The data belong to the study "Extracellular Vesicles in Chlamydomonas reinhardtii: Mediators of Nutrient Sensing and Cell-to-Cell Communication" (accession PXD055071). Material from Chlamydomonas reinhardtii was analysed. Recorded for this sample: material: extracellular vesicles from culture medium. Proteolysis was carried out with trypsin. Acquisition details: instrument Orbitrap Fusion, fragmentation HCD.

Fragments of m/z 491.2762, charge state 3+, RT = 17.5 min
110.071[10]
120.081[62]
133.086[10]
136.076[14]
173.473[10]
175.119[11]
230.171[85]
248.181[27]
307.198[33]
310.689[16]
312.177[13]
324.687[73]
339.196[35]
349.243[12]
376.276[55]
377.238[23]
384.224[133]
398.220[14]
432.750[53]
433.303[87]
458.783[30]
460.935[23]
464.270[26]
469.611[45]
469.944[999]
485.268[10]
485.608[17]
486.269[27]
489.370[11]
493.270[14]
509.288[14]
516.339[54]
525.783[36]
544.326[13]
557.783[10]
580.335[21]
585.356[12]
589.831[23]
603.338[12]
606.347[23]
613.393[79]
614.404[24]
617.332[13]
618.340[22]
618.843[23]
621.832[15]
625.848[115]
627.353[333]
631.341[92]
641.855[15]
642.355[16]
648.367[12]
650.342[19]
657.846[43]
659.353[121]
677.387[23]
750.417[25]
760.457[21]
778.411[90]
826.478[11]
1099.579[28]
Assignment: (+229.16)-FDRFPM(+15.99)GK(+229.16)
Estimated probability: 99%
Modifications: a TMT 6/10/11-plex tag on the N-terminus, oxidation on M6 and a TMT 6/10/11-plex tag on K8
Protein: Acetohydroxy-acid reductoisomerase (CHLRE_10g434750v5, A8IAT4)
Observed mass: 1470.807 Da
Annotation:
  376.28 y1 +K(+229.16)
  580.34 y3 +M(+15.99)G
  677.39 y4 +P
  339.20 y4 2+
  377.24 b1 +(+229.16)-F
  648.37 b3 +DR
  324.69 b3 2+
  398.22 b4 2+ +F
  307.20 y4-CH4SO 2+
  760.46 y5-CH4SO
  631.34 b3-NH3
  778.41 b4-NH3
  349.24 a1
  464.27 a2
  469.94 parent-CH4SO 3+
  485.27 parent-H2O 3+
  120.08 imm. F
  230.17 intact tag